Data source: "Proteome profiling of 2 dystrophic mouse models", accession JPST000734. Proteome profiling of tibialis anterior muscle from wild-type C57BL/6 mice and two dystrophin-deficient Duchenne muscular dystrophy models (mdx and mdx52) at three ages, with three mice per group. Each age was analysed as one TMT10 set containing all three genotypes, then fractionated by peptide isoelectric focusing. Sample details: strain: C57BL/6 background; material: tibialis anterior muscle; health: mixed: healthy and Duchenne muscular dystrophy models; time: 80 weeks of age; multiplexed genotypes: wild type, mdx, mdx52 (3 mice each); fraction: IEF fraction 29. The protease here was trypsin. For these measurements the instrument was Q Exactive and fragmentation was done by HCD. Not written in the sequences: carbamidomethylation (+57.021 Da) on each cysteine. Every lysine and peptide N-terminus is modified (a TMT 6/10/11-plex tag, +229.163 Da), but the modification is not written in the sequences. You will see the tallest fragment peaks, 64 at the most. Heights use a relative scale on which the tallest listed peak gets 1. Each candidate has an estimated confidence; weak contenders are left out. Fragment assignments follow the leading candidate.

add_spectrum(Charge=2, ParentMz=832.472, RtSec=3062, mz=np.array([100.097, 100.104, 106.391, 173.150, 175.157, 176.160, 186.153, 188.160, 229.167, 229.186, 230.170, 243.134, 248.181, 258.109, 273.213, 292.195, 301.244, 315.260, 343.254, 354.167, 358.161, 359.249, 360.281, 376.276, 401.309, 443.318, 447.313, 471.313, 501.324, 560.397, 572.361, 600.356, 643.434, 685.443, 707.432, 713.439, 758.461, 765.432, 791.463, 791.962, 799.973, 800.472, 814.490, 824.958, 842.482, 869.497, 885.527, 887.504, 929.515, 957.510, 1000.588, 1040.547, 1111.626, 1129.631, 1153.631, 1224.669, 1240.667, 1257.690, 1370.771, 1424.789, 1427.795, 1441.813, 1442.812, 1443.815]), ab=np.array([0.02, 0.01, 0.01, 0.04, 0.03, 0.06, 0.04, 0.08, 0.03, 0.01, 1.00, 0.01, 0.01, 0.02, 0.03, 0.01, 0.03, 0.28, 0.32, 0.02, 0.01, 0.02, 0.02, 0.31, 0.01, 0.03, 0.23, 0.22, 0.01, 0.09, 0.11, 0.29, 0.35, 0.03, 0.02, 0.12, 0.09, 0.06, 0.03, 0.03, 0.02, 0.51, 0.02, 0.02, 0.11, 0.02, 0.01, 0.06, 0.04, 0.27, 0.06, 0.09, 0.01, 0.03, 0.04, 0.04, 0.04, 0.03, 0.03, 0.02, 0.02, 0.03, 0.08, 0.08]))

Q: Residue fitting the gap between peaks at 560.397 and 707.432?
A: A residue mass of 147.035, that of methionine (M) with oxidation, matches the observed gap of 147.035.

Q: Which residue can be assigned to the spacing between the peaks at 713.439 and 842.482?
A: The residue mass of glutamate (E) is 129.043, which matches the gap of 129.043.

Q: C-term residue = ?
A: Lysine (K).

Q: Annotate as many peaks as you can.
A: [(230.17, "cleaved tag"), (243.13, "int EL"), (258.11, "int QE"), (315.26, "a1"), (343.25, "b1"), (358.16, "int LED"), (359.25, "y1-NH3"), (376.28, "y1"), (443.32, "a2"), (447.31, "y2"), (471.31, "b2"), (560.40, "y3"), (572.36, "a3"), (600.36, "b3"), (643.43, "y4-CH4SO"), (685.44, "a4"), (707.43, "y4"), (713.44, "b4"), (758.46, "y5-CH4SO"), (800.47, "prec-CH4SO++"), (814.49, "a5"), (842.48, "b5"), (887.50, "y6-CH4SO"), (929.52, "a6"), (957.51, "b6"), (1000.59, "y7-CH4SO"), (1040.55, "b7-CH4SO"), (1129.63, "y8-CH4SO"), (1153.63, "b8-CH4SO"), (1224.67, "b9-CH4SO"), (1257.69, "y9-CH4SO")]

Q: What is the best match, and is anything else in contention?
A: IQELEDM(+15.99)LAK
Certainty: secure, 99%

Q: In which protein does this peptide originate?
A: Lamin-B1 (Lmnb1, P14733), residues 322 to 331.

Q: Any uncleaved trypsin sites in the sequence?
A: No.

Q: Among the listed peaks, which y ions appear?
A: y1, y2, y3 and y4.